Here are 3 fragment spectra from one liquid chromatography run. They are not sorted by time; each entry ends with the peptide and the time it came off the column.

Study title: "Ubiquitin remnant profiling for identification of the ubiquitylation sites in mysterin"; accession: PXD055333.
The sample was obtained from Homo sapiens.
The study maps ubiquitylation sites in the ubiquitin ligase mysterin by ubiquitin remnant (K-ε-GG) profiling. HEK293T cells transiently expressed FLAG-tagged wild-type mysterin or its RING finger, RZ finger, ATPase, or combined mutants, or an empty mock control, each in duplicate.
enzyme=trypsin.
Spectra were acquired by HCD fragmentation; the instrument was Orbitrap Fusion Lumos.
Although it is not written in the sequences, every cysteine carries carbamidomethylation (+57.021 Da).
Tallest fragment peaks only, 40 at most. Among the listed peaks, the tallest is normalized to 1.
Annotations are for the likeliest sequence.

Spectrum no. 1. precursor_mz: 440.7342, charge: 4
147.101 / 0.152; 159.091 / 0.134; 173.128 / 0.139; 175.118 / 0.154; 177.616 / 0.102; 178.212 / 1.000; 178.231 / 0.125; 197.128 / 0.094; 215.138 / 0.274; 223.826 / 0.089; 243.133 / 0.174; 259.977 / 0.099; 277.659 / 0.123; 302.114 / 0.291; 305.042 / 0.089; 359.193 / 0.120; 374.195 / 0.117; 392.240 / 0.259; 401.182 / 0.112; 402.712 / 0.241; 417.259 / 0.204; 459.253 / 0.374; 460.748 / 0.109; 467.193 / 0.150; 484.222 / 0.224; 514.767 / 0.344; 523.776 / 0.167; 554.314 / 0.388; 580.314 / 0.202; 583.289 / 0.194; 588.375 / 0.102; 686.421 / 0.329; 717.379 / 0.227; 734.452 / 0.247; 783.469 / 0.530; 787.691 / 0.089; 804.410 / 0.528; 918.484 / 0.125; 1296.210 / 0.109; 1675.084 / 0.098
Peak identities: Imm-W 159.091; y1 175.118; internal LE-CO 215.138; internal LE 243.133; y3²⁺ 277.659; b2 302.114; y4²⁺ 359.193; b3 401.182; y5²⁺ 402.712; y2 417.259; y6²⁺ 459.253; b4-H2O 484.222; y7-H2O²⁺ 514.767; y7²⁺ 523.776; y3 554.314; y8²⁺ 580.314; b5-H2O 583.289; y4 717.379; y5 804.410
First choice: WDVTVLELSYHK[GG]R (99%)
RT (min): 70.0

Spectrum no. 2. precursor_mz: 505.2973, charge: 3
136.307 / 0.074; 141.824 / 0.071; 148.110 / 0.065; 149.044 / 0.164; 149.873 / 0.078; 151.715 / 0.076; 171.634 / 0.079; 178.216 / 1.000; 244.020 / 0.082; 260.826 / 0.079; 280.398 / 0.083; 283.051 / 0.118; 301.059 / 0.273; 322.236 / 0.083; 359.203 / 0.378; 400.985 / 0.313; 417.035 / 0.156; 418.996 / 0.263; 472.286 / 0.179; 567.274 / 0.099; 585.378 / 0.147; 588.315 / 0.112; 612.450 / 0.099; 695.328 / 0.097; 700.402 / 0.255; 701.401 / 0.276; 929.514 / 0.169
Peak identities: y3 359.203; y4 472.286; y5 585.378; b4 588.315; y6 700.402; b5 701.401; b7 929.514
First choice: K[GG]TMLLLDILPSR (99%)
RT (min): 83.0

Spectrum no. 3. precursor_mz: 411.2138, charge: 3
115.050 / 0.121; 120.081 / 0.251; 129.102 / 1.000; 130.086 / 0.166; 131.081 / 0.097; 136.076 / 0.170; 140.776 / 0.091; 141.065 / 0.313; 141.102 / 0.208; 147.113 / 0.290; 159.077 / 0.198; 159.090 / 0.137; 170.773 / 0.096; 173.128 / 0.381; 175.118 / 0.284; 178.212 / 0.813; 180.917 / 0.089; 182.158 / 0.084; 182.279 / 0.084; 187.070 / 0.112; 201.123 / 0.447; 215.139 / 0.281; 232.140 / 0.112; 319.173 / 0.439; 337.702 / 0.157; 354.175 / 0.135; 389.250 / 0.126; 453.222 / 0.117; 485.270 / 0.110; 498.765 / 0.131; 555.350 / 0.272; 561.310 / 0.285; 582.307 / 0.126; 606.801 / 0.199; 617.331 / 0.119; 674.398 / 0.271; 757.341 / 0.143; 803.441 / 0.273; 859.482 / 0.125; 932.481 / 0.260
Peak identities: a2 159.077; y1 175.118; b2 187.070; y2 232.140; y3 319.173; y5²⁺ 337.702; internal EIK[GG] 485.270; y4 561.310; y5 674.398; y6 803.441; y7 932.481
First choice: ADIEEIK[GG]SGR (99%)
RT (min): 43.5